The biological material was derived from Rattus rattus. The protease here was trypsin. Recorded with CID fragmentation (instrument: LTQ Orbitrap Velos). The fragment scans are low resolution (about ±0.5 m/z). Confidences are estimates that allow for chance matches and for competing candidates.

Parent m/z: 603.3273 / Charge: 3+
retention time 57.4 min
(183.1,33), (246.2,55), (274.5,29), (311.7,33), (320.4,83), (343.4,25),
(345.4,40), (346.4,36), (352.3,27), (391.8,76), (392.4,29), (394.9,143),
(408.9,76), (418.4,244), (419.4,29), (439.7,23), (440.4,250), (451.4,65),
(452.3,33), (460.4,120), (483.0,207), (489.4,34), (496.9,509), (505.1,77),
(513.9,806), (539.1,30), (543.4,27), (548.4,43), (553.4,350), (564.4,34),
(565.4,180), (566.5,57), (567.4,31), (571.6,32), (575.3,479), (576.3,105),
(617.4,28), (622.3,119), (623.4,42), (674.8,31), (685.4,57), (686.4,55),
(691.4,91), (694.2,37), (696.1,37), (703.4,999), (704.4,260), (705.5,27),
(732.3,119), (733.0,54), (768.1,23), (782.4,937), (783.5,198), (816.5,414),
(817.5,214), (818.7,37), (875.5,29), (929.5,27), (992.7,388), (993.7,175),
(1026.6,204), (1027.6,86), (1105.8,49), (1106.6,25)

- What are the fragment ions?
  246.2 y2 +AR, 345.4 y3 +V, 460.4 y4 +D, 575.3 y5 +D, 703.4 y6 +Q, 352.3 y6(2+), 816.5 y7 +L, 408.9 y7(2+), 929.5 y8 +L, 1026.6 y9 +P, 513.9 y9(2+), 696.1 y12(2+) +FGC(+57.02), 418.4 b1 +(+304.21)-L, 565.4 b2 +F, 440.4 b5(2+) +GC(+57.02)P, 992.7 b6 +L, 496.9 b6(2+), 1105.8 b7 +L, 553.4 b7(2+), 617.4 b8(2+) +Q, 732.3 b10(2+) +DD, 685.4 y6-H2O, 622.3 y11(2+) or b3, 782.4 b4 or b11(2+), 419.4 b1 iso1, 566.5 b2 iso1, 576.3 y5 iso1, 704.4 y6 iso1, 993.7 b6 iso1, 1027.6 y9 iso1, 1106.6 b7 iso1

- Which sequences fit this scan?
    (+304.21)-LFGC(+57.02)PLLQDDVAR [near certain]

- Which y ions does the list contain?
  y2, y3, y4, y5, y6, y7, y8, y9 and y12.

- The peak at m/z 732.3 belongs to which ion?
  The ion b10(2+) accounts for m/z 732.3: the first 10 residues (LFGCPLLQDD), charge 2+.